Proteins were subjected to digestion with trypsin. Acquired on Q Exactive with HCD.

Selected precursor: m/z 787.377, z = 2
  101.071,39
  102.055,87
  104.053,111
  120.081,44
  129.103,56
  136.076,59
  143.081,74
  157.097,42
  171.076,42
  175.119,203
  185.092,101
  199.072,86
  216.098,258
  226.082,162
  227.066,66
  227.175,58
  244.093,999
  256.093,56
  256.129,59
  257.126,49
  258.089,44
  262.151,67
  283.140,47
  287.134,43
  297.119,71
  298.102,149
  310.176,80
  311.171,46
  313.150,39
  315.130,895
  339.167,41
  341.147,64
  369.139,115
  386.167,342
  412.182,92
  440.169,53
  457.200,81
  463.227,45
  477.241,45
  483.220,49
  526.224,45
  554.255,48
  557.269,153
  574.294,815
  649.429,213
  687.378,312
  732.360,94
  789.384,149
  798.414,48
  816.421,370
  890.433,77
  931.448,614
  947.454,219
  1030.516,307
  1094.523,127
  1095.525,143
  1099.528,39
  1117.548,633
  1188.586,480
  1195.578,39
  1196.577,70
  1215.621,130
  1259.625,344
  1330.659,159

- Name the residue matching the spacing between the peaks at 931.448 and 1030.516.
  With a residue mass of 99.068, valine (V) matches the gap of 99.068.

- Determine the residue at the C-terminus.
  That is arginine (R).

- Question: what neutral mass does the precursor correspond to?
  It comes to 1572.739 Da, via (m/z − 1.00728) × 2.

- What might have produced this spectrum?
  NEAAASVDELPSQSR [99%]

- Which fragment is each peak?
  244.093 b2
315.130 b3
574.294 y5
1117.548 y10
931.448 y8
1188.586 y11
816.421 y7
1259.625 y12
386.167 b4
687.378 y6
1030.516 y9
216.098 a2
175.119 y1
226.082 b2-18
1330.659 y13
557.269 y5-17
298.102 b3-17
369.139 b4-17
185.092 int(PS)
102.055 immonium E
457.200 b5
143.081 int(AA)
297.119 b3-18
262.151 y2
227.066 b2-17
798.414 y7-18
477.241 y4
526.224 b6-18
287.134 a3
157.097 int(PS-28)
1099.528 y10-18
101.071 immonium Q
313.150 int(PSQ)

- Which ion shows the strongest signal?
  mz=244.093; ion=b2; description=the first 2 residues (NE), charge 1+

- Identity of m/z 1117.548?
  The signal at m/z 1117.548 corresponds to y10, namely the last 10 residues (SVDELPSQSR), charge 1+.